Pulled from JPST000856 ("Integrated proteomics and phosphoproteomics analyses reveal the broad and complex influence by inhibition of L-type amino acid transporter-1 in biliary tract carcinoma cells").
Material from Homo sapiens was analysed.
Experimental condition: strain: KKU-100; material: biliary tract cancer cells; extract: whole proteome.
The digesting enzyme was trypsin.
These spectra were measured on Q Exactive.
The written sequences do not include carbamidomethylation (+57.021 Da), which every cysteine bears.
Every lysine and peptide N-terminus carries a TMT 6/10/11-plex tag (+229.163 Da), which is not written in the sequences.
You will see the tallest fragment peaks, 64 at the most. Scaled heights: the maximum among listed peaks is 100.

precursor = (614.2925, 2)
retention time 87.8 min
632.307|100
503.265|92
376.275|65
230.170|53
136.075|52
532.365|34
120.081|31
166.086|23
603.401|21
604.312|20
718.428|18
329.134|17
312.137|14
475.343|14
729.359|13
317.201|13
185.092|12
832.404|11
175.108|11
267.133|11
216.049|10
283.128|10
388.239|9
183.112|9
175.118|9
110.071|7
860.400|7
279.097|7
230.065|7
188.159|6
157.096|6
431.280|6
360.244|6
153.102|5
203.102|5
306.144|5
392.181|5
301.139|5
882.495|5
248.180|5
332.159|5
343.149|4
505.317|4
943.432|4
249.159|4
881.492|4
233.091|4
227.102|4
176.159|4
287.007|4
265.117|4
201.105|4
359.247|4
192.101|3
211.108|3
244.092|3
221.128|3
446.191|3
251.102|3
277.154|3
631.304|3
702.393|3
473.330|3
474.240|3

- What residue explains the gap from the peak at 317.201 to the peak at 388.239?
  For a gap of 71.038, the match is alanine (A), with residue mass 71.037.

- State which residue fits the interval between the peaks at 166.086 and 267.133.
  The residue matching the gap of 101.047 is threonine (T), residue mass 101.048.

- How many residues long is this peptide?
  It has 9 residues.

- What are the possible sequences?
  SADEPMTTF (prob. 0.99)

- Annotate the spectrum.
  166.086  y_1
267.133  y_2
317.201  b_1
388.239  b_2
503.265  b_3
632.307  b_4
729.359  b_5
860.400  b_6
943.432  b_7-H2O
360.244  a_2
604.312  a_4
832.404  a_6
120.081  Imm-F
230.170  tag ion

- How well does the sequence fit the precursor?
  A theoretical m/z of 614.2919 puts the error at +1.0 ppm.